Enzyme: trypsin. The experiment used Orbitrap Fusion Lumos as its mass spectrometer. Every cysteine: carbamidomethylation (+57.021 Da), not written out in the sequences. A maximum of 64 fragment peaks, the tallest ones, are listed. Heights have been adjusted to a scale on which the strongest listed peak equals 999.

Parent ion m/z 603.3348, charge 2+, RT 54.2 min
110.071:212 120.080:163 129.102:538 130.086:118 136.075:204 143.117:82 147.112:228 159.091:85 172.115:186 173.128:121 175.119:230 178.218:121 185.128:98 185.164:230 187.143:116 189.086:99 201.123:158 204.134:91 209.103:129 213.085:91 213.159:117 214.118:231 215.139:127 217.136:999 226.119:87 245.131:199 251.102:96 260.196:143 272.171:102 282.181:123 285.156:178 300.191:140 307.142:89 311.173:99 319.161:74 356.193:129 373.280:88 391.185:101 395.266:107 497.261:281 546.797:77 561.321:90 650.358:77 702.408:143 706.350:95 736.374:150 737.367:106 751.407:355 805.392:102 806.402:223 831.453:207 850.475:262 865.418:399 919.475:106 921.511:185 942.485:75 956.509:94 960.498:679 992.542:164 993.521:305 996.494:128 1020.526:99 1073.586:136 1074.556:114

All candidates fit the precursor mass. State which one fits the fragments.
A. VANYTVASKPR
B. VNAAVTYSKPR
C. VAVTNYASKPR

Answer B: VNAAVTYSKPR. Matching the b and y ions to the spectrum gives 5 for A, 11 for B and 3 for C.

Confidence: 99%
Peak identities: [(136.075, "Y immonium"), (175.119, "y1"), (214.118, "b2"), (272.171, "y2"), (285.156, "b3"), (356.193, "b4"), (650.358, "y5"), (751.407, "y6"), (806.402, "b8"), (850.475, "y7"), (921.511, "y8"), (992.542, "y9")]